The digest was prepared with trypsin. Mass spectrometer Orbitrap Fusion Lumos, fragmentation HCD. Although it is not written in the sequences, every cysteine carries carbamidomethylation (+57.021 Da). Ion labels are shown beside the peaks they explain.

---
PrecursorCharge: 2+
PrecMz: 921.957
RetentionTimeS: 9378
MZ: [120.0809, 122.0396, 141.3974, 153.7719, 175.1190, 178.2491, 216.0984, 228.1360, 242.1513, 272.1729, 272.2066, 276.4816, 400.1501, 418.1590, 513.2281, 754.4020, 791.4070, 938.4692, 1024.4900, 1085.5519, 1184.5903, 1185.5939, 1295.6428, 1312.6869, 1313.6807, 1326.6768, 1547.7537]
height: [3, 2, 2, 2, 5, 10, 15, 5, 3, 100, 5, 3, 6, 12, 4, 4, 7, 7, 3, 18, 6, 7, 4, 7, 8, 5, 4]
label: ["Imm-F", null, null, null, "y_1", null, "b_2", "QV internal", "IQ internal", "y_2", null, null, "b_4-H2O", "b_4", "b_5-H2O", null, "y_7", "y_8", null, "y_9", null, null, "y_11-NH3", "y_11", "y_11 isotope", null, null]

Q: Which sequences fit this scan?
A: SQSDIQVFFGFVTDPR
Estimated probability: 99%
Close rivals: none close

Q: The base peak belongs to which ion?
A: m/z 272.1729 represents y_2, namely the last 2 residues (PR), charge 1+.

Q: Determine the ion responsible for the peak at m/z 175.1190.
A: m/z 175.1190 is labelled y_1, which refers to the last residue (R), charge 1+.

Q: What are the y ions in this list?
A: y1, y2, y7, y8, y9 and y11.

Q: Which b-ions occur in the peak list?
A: b2 and b4.